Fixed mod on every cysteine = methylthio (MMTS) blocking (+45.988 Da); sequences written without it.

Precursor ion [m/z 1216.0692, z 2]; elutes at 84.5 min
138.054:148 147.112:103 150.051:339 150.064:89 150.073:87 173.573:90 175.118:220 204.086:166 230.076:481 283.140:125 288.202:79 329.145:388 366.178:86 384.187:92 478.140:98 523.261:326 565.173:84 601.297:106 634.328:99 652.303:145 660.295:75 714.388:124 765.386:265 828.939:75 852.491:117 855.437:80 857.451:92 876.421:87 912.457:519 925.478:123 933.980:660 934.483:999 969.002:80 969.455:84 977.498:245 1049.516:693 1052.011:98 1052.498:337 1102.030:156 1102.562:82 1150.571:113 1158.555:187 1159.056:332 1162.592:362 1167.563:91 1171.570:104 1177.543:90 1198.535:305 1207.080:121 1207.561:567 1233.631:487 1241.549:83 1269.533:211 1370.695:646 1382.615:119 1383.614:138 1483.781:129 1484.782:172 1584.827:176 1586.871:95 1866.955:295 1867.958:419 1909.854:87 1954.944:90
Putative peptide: DNVCSPGGATIHALHFLESGGFR
Conf.: 0.99
Also possible: none
Mods: only the fixed ones
Error: +1.2 ppm
Intensity explained: 71%
Neutral mass: 2430.124 Da
Stretches of unproven order: P6-A9, S19-F22
Annotated peaks: 175.118 y1+, 230.076 b2+, 283.140 int PGGA, 329.145 b3+, 384.187 int PGGAT, 478.140 b4+, 523.261 y5+, 565.173 b5+, 652.303 y6+, 765.386 y7+, 912.457 y8+, 925.478 y18-NH3++, 933.980 y18++, 934.483 y18++ isotope, 977.498 y19++, 1049.516 y9+, 1158.555 y22++, 1159.056 y22++ isotope, 1162.592 y10+, 1207.561 p-NH3++, 1233.631 y11+, 1269.533 b13+, 1370.695 y12+, 1382.615 b14+, 1383.614 b14+ isotope, 1483.781 y13+, 1484.782 y13+ isotope, 1584.827 y14+, 1866.955 y18+, 1867.958 y18+ isotope

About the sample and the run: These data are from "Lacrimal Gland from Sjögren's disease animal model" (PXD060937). The sample was obtained from Mus musculus. Sample conditions: material: lacrimal gland; strain: NOR/LtJ (NOD-derived); health: Sjögren's disease model (dry eye); time: 38 weeks of age; extract: urea lysate, S-Trap tryptic digest. The protein sample was treated with trypsin for digestion. Measured on Orbitrap Fusion ETD (HCD).